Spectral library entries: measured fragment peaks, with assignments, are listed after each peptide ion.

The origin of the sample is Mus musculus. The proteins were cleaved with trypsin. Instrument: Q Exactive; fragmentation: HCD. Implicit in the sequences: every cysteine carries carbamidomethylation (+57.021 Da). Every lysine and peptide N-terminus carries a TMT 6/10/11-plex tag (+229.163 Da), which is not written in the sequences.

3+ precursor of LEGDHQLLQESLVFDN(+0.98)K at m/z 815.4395
101.071 : 107 immonium Q
110.072 : 227 immonium H
120.081 : 41 immonium F
230.170 : 294 cleaved tag
242.150 : 61 int QL
258.109 : 34 int QE
266.125 : 35 int HQ
315.259 : 30 a1
327.130 : 51
343.254 : 47 b1
368.203 : 34
376.276 : 399 y1
377.208 : 137
390.714 : 56
391.205 : 198 b5^2+
399.719 : 425
441.238 : 120
446.230 : 129 b6-H2O^2+
454.734 : 29
455.235 : 1000 b6^2+
472.297 : 76 b2
489.267 : 61
491.303 : 219 y2
497.780 : 78
502.772 : 47 b7-H2O^2+
511.777 : 324 b7^2+
546.346 : 39
568.319 : 84 b8^2+
606.330 : 122 y3
632.349 : 58 b9^2+
644.345 : 465 b4
731.380 : 51 b11-H2O^2+
731.880 : 53 b11-H2O^2+ 13C
753.400 : 222 y4
781.404 : 217 b5
852.467 : 105 y5
909.463 : 82 b6
1022.547 : 55 b7
1052.583 : 35 y7
1135.631 : 31 b8
Confidence in the match: 99%